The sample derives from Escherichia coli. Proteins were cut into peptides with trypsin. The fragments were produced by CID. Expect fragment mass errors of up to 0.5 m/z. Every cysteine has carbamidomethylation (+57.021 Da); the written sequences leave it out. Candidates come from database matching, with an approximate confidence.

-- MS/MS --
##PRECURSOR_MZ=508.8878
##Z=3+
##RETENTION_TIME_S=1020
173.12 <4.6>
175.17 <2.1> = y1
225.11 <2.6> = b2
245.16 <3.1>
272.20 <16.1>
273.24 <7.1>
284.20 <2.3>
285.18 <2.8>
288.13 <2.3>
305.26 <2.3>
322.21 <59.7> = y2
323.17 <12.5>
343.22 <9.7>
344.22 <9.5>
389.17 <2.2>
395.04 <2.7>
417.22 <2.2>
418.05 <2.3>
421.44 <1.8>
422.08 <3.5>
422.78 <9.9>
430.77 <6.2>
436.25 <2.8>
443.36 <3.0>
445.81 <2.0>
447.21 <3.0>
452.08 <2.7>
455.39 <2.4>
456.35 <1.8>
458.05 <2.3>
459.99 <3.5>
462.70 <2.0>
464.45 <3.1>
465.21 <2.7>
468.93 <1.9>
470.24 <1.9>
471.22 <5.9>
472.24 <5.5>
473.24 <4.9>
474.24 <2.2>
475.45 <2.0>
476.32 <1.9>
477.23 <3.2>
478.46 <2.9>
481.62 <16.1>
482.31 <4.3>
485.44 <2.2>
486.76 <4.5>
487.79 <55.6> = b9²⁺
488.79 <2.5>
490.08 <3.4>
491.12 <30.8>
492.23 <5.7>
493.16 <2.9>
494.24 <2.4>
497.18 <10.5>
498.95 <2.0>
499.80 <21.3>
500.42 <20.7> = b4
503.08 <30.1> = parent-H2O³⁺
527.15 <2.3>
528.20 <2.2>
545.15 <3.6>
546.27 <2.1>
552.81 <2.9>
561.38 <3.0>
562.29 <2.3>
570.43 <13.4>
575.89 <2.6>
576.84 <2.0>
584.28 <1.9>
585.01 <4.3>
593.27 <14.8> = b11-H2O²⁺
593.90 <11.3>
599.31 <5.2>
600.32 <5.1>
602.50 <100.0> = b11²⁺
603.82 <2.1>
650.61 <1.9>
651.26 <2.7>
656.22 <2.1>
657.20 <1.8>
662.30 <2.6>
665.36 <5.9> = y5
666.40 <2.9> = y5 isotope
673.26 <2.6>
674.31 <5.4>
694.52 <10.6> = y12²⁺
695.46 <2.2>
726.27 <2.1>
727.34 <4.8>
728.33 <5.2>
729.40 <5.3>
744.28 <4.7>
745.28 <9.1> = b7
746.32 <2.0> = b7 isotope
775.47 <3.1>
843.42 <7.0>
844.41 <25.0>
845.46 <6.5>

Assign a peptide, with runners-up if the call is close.
1) HSM[Oxidation]KASSDNNDFR | 0.99

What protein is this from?
Antigen 43 (flu, P39180), residues 849 to 861.

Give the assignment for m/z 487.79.
Identity of m/z 487.79: b9²⁺ - the first 9 residues (HSMKASSDN), charge 2+.